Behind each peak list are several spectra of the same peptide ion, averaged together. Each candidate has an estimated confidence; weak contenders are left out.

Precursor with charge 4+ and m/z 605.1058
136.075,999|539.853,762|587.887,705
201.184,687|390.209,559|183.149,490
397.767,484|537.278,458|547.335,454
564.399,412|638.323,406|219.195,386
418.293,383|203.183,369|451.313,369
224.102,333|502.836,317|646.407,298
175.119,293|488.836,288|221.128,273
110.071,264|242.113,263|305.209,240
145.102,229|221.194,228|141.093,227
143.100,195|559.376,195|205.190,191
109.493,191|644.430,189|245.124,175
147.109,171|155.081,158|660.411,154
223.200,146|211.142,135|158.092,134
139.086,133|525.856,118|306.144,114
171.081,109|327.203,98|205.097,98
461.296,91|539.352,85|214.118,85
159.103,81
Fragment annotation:
175.119	y1 +R
390.209	y4 +GAS
537.278	y5 +F
638.323	y6 +T
418.293	b1 +[iTRAQ8plex]-L
547.335	b2 +E
646.407	b3 +V
539.853	b4^2 +K[iTRAQ8plex]
660.411	b7^2 +PGS
158.092	y1-NH3
245.124	y2-NH3
224.102	internal PGS-H2O
242.113	internal PGS
306.144	internal TFG
136.075	immonium Y
305.209	whole tag
Peptide: [iTRAQ8plex]-LEVK[iTRAQ8plex]PGSLYALTFGASR, 99%
Modified residues: an iTRAQ 8-plex tag on the N-terminus and an iTRAQ 8-plex tag on K4
Bonds covered: 9 of 16
Order not shown by the fragments: P5-S7, L8-L11, G14-S16

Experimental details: The biological material was derived from Arabidopsis thaliana. The method of fragmentation was HCD.